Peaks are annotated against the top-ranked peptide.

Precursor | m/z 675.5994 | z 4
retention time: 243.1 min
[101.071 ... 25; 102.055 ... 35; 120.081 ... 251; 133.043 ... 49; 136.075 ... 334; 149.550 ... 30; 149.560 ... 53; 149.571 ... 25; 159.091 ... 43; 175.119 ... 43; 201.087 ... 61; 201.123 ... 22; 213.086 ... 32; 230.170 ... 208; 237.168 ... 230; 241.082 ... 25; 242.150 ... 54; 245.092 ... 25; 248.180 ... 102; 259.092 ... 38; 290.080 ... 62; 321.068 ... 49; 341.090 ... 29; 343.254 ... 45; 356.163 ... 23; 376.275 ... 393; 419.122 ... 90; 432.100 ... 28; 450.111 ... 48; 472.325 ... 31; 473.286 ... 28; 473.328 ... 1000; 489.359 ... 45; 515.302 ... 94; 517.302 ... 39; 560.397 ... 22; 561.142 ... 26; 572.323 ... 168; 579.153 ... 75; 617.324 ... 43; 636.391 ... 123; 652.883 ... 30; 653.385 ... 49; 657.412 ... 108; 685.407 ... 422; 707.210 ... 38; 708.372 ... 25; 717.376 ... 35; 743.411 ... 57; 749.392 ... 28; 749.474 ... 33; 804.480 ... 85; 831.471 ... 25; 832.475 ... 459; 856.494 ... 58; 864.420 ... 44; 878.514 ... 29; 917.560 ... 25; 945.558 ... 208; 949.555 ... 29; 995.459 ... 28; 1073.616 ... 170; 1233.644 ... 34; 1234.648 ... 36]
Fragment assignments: 101.071 imm Q; 102.055 imm E; 120.081 imm F; 133.043 imm C(cam); 136.075 imm Y; 201.087 internal-AE; 230.170 tag ion; 237.168 y2^2; 241.082 internal-EE-H2O; 242.150 internal-LQ; 259.092 internal-EE; 290.080 internal-C(cam)E; 321.068 internal-C(cam)C(cam); 343.254 b1; 376.275 y1; 419.122 internal-C(cam)EE; 432.100 internal-C(cam)C(cam)E-H2O; 450.111 internal-C(cam)C(cam)E; 473.328 y2; 515.302 b3; 572.323 b4; 579.153 internal-C(cam)C(cam)EE; 636.391 y3; 657.412 a5; 685.407 b5; 749.474 y4; 804.480 a6; 832.475 b6; 878.514 y5; 917.560 a7; 945.558 b7; 949.555 y6; 1073.616 b8; 1233.644 b9; 1234.648 b9+i
Suggested sequence: (tmt)-LGDGLFLQC(cam)C(cam)EEVAELYPK(tmt), probability 0.99
Mods: a TMT 6/10/11-plex tag on the N-terminus, carbamidomethylation on C9, carbamidomethylation on C10 and a TMT 6/10/11-plex tag on K19; Precursor error: -2.5 ppm; Explained intensity: 83%; Backbone bonds with an ion: 14 of 18; Precursor neutral mass: 2698.368 Da; Residues whose order the peaks leave open: G2-D3, C10-V13

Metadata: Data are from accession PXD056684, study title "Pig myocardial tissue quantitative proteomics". Sample origin: Sus scrofa domesticus. Conditions of this sample: strain: Large White; material: myocardial tissue. The protease used was trypsin. The instrument was Orbitrap Fusion, and the fragmentation method was HCD.